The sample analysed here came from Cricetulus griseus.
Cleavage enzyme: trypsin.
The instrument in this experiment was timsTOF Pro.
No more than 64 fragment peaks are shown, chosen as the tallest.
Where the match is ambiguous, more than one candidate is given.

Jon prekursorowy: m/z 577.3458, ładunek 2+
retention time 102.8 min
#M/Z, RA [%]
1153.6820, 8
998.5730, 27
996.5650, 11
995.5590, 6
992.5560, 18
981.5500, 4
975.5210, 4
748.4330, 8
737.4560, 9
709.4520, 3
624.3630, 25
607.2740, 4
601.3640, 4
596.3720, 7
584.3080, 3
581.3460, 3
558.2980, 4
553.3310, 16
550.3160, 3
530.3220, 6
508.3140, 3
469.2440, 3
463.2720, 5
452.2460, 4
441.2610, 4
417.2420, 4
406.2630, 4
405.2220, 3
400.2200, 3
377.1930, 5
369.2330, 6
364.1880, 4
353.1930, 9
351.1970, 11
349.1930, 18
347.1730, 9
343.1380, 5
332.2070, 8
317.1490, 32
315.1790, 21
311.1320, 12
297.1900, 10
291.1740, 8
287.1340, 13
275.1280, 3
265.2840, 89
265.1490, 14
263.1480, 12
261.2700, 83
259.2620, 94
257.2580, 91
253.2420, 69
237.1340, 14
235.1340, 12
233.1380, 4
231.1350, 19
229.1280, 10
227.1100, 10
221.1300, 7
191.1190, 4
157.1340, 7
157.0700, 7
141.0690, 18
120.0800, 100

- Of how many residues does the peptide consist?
  The peptide is 7 residues long.

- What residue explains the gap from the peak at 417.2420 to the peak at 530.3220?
  Spacing 113.0800 -> leucine or isoleucine (L/I), residue mass 113.0841.

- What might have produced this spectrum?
  - (tmtpro)-TFAILER	95%

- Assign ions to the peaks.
  imm. F at 120.0800, y_2-NH3 at 287.1340, y_3-NH3 at 400.2200, b_1 at 406.2630, y_3 at 417.2420, y_4 at 530.3220, b_2 at 553.3310, a_3 at 596.3720, y_5 at 601.3640, b_3 at 624.3630, a_4 at 709.4520, b_4 at 737.4560, y_6 at 748.4330, p at 1153.6820

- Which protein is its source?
  Beta-1,3-glucosyltransferase (H671_4g11774, A0A061I5R5), residues 385 to 391 (other genes whose proteins hold it: 2).

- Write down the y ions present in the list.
  y3, y4, y5 and y6.